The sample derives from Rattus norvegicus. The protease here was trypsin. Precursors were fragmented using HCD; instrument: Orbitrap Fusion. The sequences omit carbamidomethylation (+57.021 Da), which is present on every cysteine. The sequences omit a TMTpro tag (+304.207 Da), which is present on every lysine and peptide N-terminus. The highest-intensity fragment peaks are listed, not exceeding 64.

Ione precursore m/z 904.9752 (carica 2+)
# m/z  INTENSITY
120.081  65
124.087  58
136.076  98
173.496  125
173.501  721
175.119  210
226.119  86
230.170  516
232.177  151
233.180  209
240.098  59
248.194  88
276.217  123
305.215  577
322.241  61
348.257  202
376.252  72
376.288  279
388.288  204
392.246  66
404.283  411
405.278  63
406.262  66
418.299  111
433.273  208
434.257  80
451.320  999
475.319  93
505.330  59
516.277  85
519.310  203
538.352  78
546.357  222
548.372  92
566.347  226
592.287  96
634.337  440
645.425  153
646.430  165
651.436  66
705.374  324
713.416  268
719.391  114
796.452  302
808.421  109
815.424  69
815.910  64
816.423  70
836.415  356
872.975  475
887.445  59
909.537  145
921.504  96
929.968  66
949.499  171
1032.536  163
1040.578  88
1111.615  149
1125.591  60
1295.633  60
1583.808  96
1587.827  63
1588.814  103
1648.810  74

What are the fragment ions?
451.320 y1 +K
566.347 y2 +D
713.416 y3 +F
404.283 b1 +V
519.310 b2 +D
634.337 b3 +D
705.374 b4 +A
836.415 b5 +M
949.499 b6 +L
796.452 y4-CH4SO
909.537 y5-CH4SO
1040.578 y6-CH4SO
1111.615 y7-CH4SO
1032.536 b7-CH4SO
376.288 a1
808.421 a5
921.504 a6
872.975 prec-CH4SO^2+
120.081 F immonium
305.215 whole tag

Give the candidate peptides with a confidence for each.
VDDAMLM(ox)FDK (99%)

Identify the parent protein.
RNA-binding protein Musashi homolog 1 (Msi1, Q8K3P4), residues 135 to 144; it is shared, with other genes numbering 1.

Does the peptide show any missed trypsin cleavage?
It has none.